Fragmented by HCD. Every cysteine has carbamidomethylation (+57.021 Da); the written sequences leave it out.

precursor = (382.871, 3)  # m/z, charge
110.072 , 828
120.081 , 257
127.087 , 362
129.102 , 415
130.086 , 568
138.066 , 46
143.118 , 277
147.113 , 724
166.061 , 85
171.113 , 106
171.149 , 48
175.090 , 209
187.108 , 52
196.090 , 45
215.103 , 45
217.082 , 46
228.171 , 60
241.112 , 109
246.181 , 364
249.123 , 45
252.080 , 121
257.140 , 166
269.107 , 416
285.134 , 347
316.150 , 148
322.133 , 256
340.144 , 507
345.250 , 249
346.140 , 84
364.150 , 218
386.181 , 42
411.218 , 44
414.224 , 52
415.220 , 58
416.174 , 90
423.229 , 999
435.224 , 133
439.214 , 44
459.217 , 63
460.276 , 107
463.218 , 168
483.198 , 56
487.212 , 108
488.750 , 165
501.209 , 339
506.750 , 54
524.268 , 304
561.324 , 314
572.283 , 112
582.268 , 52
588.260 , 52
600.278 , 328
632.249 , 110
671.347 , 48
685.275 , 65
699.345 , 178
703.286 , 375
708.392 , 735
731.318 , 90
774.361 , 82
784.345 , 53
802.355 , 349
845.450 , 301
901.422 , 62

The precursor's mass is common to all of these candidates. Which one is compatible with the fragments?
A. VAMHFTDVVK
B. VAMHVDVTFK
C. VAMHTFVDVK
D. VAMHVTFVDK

A
b and y ions matched in the spectrum: 14 for A, 8 for B, 11 for C and 8 for D.

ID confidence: confident, 99%
Matched peaks:
| m/z | ion |
|---|---|
| 110.072 | imm. H |
| 120.081 | imm. F |
| 129.102 | y1-H2O |
| 130.086 | y1-NH3 |
| 143.118 | a2 |
| 147.113 | y1 |
| 171.113 | b2 |
| 187.108 | DV-CO internal |
| 215.103 | DV internal |
| 217.082 | TD internal |
| 228.171 | y2-H2O |
| 241.112 | MH-CO internal |
| 246.181 | y2 |
| 249.123 | FT internal |
| 257.140 | HF-CO internal |
| 269.107 | MH internal |
| 285.134 | HF internal |
| 316.150 | TDV internal |
| 340.144 | AMH internal |
| 345.250 | y3 |
| 346.140 | FTD-H2O internal |
| 364.150 | FTD internal |
| 386.181 | HFT internal |
| 411.218 | a4 |
| 414.224 | y7-H2O^2 |
| 415.220 | TDVV internal |
| 416.174 | MHF internal |
| 423.229 | y7^2 |
| 439.214 | b4 |
| 460.276 | y4 |
| 463.218 | FTDV internal |
| 487.212 | AMHF internal |
| 488.750 | y8^2 |
| 501.209 | HFTD internal |
| 524.268 | y9^2 |
| 561.324 | y5 |
| 708.392 | y6 |
| 774.361 | a7 |
| 784.345 | b7-H2O |
| 802.355 | b7 |
| 845.450 | y7 |
| 901.422 | b8 |